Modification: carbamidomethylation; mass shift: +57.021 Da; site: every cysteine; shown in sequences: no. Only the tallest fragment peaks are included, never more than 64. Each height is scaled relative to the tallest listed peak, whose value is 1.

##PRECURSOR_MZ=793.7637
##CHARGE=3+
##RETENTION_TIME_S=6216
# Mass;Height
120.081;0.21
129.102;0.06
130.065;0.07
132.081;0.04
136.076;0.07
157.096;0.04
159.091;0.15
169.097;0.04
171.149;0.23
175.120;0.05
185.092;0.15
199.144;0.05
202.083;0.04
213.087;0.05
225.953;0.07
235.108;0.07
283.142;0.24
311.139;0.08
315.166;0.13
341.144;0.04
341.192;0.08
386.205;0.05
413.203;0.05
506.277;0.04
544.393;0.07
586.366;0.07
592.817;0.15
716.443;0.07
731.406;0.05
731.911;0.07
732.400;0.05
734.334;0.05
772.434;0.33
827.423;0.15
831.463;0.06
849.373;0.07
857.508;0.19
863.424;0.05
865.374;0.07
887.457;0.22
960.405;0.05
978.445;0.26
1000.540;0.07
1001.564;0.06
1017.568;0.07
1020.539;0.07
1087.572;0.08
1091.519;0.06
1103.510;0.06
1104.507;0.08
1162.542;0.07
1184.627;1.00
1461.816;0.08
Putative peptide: NSIALEQALAAIPSIDGEAVQLR
Confidence: very strong
Elemental formula: C103H175N29O35; Calculated monoisotopic mass: 2378.2805 Da; Error: -4.7 ppm; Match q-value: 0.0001; From protein: Exocyst complex component Sec8 (LOC101268446, A0A3Q7IRE8); Position in protein: 988-1010; Taxon: Solanum lycopersicum; Neutral mass: 2378.269 Da; Order not fixed by the main ion series: N1-S2, L5-A8, L9-I12, G17-E18, A19-L22
Peak labels:
1184.63: y11
772.43: y7
887.46: y8
185.09: int(PS)
827.42: b8
592.82: y11++
315.17: b3
1087.57: y10
586.37: y5
1000.54: y9
386.21: b4
175.12: y1
413.20: int(PSID)
157.10: int(PS-CO)
202.08: b2
Likely also present: DFDKVEMILQALEYESEHGK (3+, m/z 794.38): y3 341.19, b6 734.33, y7 849.37, b7 865.37, y10 1162.54

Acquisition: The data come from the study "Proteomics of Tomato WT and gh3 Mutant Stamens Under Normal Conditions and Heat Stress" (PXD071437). Derived from Solanum lycopersicum. Recorded for this sample: strain: Micro-Tom; material: stamens from 10 mm floral buds. Digested with trypsin. Acquisition was done on Q Exactive.